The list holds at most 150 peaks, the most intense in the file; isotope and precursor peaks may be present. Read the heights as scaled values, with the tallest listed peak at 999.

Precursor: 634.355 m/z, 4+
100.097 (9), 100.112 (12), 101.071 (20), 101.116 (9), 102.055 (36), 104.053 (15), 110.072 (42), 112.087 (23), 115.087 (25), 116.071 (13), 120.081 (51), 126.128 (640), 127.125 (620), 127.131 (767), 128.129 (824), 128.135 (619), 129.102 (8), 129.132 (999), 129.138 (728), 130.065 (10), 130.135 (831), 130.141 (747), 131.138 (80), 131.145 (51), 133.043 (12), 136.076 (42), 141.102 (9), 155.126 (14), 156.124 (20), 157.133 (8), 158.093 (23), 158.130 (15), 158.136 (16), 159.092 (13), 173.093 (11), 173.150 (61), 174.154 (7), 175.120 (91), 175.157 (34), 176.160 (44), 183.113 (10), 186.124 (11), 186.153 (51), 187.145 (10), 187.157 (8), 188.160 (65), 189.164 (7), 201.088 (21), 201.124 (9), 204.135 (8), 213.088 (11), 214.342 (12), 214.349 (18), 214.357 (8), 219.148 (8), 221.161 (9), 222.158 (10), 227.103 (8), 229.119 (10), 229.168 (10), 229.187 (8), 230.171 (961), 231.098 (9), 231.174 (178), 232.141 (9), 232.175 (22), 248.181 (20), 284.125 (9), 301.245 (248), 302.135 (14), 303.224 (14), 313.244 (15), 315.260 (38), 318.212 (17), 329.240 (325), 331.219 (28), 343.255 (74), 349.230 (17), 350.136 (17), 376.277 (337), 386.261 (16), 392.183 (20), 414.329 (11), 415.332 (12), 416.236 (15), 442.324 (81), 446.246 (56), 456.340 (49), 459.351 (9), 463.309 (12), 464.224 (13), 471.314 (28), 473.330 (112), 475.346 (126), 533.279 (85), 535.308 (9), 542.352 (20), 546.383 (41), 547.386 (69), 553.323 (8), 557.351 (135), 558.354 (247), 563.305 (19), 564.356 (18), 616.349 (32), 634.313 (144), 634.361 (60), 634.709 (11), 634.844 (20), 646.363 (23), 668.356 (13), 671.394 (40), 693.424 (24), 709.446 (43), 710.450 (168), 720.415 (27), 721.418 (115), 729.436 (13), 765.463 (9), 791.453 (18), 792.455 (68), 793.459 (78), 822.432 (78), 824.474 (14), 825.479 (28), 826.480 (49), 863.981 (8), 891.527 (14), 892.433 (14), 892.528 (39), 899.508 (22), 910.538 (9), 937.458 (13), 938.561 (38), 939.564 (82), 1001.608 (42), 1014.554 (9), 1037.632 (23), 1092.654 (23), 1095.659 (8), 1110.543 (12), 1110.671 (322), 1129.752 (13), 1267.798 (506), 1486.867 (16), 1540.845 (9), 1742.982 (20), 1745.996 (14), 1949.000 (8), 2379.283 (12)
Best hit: [TMT6plex]-TSDLMDRNNEWK[TMT6plex]LPK[TMT6plex] 0.90
Modified residues: a TMT 6/10/11-plex tag on the N-terminus, a TMT 6/10/11-plex tag on K12 and a TMT 6/10/11-plex tag on K15
Explained intensity: 64%
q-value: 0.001
Source protein: Transcription elongation factor SPT6 (SUPT6H, Q7KZ85)
Position in protein: 1283-1297
Protein's organism: Homo sapiens
Neutral mass: 2533.391 Da
Ion assignments:
376.277: y1
473.330: y2
1129.752: y5
331.219: b1
533.279: b3
646.363: b4
892.433: b6
1949.000: b12
303.224: a1
634.361: p^4+
102.055: E immonium
104.053: M immonium
112.087: R-NH3 immonium
159.092: W immonium
230.171: tag ion
126.128: tag reporter
127.125: tag reporter
127.131: tag reporter
128.129: tag reporter
128.135: tag reporter
129.132: tag reporter
129.138: tag reporter
130.135: tag reporter
130.141: tag reporter
131.138: tag reporter
131.145: tag reporter
231.174: tag ion iso1
232.175: tag ion iso2

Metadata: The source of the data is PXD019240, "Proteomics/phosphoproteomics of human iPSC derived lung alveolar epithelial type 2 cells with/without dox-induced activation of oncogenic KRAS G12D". Source species: Homo sapiens. Sample details: strain: iPSC line with NKX2-1 GFP and SFTPC tdTomato reporters; material: iPSC-derived alveolar epithelial type 2 cells; genotype: doxycycline-inducible KRAS G12D in AAVS1; extract: whole proteome; tmt mix: doxycycline vs vehicle. The proteins were cleaved with trypsin. The instrument in this experiment was Q Exactive HF-X. Fragment peaks have been charge-reduced to 1+ wherever their charge could be determined.